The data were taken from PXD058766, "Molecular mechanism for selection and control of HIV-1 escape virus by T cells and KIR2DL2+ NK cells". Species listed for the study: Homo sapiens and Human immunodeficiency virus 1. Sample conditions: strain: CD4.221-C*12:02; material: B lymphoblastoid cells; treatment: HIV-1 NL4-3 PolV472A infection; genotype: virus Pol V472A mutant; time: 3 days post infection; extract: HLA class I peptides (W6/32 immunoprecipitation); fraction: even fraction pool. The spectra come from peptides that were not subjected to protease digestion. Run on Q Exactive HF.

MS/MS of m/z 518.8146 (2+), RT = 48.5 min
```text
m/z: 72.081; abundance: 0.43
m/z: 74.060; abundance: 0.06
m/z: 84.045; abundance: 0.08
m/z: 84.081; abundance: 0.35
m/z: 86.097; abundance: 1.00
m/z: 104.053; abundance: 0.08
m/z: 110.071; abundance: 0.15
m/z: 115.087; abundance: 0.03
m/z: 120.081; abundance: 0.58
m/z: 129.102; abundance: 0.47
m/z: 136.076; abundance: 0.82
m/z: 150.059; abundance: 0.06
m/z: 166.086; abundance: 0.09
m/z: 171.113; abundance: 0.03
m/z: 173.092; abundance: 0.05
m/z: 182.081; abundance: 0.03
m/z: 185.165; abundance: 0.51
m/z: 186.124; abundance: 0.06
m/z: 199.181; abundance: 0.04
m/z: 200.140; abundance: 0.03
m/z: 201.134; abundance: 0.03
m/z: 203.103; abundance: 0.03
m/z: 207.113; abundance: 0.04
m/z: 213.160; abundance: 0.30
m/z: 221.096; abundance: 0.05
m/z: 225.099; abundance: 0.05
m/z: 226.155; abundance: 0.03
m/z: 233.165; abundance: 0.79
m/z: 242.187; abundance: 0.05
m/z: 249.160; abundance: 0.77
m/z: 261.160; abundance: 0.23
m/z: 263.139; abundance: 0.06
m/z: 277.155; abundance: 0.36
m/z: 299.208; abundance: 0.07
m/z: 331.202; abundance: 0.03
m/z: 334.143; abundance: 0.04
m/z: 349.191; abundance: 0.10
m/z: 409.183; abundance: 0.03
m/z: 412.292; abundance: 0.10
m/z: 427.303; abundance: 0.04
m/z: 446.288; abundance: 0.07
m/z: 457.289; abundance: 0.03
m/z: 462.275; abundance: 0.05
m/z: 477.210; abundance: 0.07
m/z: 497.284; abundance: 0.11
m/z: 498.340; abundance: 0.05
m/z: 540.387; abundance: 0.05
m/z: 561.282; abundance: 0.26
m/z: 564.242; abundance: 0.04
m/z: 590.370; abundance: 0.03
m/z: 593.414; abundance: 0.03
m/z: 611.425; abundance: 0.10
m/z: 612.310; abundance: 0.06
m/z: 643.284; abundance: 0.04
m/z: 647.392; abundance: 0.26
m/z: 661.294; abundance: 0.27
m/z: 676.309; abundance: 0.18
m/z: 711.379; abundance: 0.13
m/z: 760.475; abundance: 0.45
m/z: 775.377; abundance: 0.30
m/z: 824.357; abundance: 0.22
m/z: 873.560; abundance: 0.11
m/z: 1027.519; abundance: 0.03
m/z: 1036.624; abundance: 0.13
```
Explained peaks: 150.059 -> y1 +M | 221.096 -> y2 +A | 349.191 -> y3 +K | 462.275 -> y4 +I | 590.370 -> y5 +K | 647.392 -> y6 +G | 760.475 -> y7 +I | 873.560 -> y8 +L | 277.155 -> b2 +YL | 249.160 -> a2 | 1036.624 -> parent | 299.208 -> int(IGK) | 412.292 -> int(LIGK) | 427.303 -> int(GKIK) | 84.081 -> Imm-K-NH3 | 86.097 -> Imm-L/I | 104.053 -> Imm-M | 136.076 -> Imm-Y
Proposed peptides:
#1 YLIGKIKAM	99%
Modified residues: none | Monoisotopic mass: 1035.6151 Da | Precursor mass error: -0.4 ppm | Explained intensity: 43% | Bond coverage: 8 of 8 | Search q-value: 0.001 | Source protein: Protein Niban 1 (NIBAN1, Q9BZQ8) | Neutral mass: 1035.615 Da | Residues the ladder does not order: none